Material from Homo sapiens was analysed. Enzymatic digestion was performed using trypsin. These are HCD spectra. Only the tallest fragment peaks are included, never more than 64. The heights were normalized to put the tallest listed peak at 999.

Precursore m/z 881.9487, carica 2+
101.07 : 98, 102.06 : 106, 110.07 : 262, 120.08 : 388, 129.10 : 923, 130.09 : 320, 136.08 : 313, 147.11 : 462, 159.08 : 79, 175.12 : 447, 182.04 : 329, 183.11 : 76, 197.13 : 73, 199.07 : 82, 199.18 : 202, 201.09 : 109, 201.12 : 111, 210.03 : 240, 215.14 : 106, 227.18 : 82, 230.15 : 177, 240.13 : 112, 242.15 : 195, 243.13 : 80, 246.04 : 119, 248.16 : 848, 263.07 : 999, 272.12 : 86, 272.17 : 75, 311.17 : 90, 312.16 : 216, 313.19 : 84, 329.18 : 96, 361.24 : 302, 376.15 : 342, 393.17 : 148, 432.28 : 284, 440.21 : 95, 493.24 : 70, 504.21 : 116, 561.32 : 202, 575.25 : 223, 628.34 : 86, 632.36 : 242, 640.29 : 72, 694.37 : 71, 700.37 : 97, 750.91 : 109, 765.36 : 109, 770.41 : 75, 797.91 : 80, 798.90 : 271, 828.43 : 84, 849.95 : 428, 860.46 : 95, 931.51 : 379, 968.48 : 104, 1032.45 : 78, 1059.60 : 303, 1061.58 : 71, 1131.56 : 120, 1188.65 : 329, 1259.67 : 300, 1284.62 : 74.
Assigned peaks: Imm-Q 101.07; Imm-E 102.06; y1-18 129.10; y1-17 130.09; y1 147.11; int. LT-18 197.13; b2-64 199.07; int. AE 201.09; int. LT 215.14; y2-18 230.15; int. LQ 242.15; y2 248.16; b2 263.07; int. AEA 272.12; b3-64 312.16; int. LQA 313.19; y3 361.24; b3 376.15; y4 432.28; b4-64 440.21; b4 504.21; y5 561.32; b5 575.25; y6 632.36; b6-64 640.29; y13(2+) 694.37; y14(2+) 750.91; precursor-64(2+) 849.95; y8 860.46; y9 931.51; b9 1032.45; y10 1059.60; y11 1188.65; y12 1259.67
Putative peptide: DM[Oxidation]LQAEKAEVAEALTK
P(correct): 0.99
Theoretical neutral mass: 1761.8819 Da
Explained intensity: 66%
Cleavages seen: 14 of 15
Precursor neutral mass: 1761.883 Da
Stretches of unproven order: D1-M2